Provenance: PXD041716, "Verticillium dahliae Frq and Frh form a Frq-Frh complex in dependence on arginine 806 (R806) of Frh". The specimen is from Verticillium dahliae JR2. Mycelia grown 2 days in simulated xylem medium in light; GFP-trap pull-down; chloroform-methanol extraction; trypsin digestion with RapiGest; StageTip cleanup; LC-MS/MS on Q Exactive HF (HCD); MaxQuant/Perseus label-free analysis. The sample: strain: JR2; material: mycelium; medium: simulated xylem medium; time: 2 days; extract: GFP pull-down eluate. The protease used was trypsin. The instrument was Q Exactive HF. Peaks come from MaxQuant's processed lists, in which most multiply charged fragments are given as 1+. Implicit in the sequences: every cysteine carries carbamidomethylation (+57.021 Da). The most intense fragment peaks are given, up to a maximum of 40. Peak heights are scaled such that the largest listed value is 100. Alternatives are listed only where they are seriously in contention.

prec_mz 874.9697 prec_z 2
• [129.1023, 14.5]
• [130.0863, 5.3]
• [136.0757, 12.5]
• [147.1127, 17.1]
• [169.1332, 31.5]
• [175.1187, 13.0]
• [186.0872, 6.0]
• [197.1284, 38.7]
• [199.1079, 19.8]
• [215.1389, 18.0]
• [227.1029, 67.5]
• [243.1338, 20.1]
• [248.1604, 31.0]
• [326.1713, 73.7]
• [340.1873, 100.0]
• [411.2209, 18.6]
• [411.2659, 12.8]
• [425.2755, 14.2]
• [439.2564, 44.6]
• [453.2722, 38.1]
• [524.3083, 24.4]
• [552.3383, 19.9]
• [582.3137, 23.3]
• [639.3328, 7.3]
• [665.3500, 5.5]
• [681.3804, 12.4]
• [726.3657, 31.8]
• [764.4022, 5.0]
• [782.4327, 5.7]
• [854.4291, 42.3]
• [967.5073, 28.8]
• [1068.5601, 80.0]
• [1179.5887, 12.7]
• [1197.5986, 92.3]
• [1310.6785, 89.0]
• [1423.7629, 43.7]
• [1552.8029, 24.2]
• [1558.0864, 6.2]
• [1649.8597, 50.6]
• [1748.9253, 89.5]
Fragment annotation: 129.1023 y1-H2O, 130.0863 y1-NH3, 136.0757 imm Y, 147.1127 y1, 169.1332 a2, 197.1284 b2, 199.1079 internal-PE-CO, 215.1389 internal-TI, 227.1029 internal-PE, 243.1338 internal-EL, 248.1604 y2, 326.1713 b3, 340.1873 internal-PEL, 411.2209 y3, 439.2564 b4, 453.2722 internal-PELL, 524.3083 y4, 552.3383 b5, 582.3137 internal-PELLE, 639.3328 y5, 681.3804 b6, 726.3657 y6, 782.4327 b7, 854.4291 y7, 967.5073 y8, 1068.5601 y9, 1179.5887 y10-H2O, 1197.5986 y10, 1310.6785 y11, 1423.7629 y12, 1552.8029 y13, 1649.8597 y14, 1748.9253 prec
Top hit: VPELLETIQSDLYTK - 99%
Modifications: none
Calculated mass: 1747.9244 Da
Error: +0.3 ppm
Bond coverage: 14 of 14